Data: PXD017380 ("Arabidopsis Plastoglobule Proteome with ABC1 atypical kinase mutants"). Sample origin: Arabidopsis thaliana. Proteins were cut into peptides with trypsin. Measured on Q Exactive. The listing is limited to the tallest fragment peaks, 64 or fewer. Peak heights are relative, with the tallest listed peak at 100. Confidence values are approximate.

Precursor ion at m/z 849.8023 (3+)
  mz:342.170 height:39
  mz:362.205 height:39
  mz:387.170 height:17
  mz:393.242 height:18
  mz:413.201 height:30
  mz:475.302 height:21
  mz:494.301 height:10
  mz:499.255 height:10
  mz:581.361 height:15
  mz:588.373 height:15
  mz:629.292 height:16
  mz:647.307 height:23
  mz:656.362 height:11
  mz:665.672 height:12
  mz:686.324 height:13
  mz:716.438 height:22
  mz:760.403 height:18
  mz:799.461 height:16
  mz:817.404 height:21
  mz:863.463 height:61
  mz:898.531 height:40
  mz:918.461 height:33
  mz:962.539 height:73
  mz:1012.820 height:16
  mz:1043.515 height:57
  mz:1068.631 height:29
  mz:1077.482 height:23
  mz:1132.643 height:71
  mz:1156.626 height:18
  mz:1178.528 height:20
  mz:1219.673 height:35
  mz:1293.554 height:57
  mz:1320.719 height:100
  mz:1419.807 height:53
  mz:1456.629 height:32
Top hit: GTVM(ox)ELGITPIVTSGLVM(ox)QLLAGSK
Estimated probability: 0.99
Also possible: none
PTMs: oxidation on M4 and oxidation on M18; Elemental formula: C111H195N27O36S2; Monoisotopic mass: 2546.3699 Da; Explained intensity: 58%
Fragment ions:
  mz:342.170 height:39 label:unassigned
  mz:362.205 height:39 label:y(4)
  mz:387.170 height:17 label:b(4)-H2O
  mz:393.242 height:18 label:unassigned
  mz:413.201 height:30 label:unassigned
  mz:475.302 height:21 label:unassigned
  mz:494.301 height:10 label:unassigned
  mz:499.255 height:10 label:unassigned
  mz:581.361 height:15 label:unassigned
  mz:588.373 height:15 label:y(6)
  mz:629.292 height:16 label:b(6)-H2O
  mz:647.307 height:23 label:b(6)
  mz:656.362 height:11 label:unassigned
  mz:665.672 height:12 label:unassigned
  mz:686.324 height:13 label:b(7)-H2O
  mz:716.438 height:22 label:y(7)
  mz:760.403 height:18 label:unassigned
  mz:799.461 height:16 label:unassigned
  mz:817.404 height:21 label:b(8)
  mz:863.463 height:61 label:y(8)
  mz:898.531 height:40 label:y(9)-CH4SO
  mz:918.461 height:33 label:b(9)
  mz:962.539 height:73 label:y(9)
  mz:1012.820 height:16 label:unassigned
  mz:1043.515 height:57 label:unassigned
  mz:1068.631 height:29 label:unassigned
  mz:1077.482 height:23 label:unassigned
  mz:1132.643 height:71 label:y(11)
  mz:1156.626 height:18 label:unassigned
  mz:1178.528 height:20 label:unassigned
  mz:1219.673 height:35 label:y(12)
  mz:1293.554 height:57 label:unassigned
  mz:1320.719 height:100 label:y(13)
  mz:1419.807 height:53 label:y(14)
  mz:1456.629 height:32 label:unassigned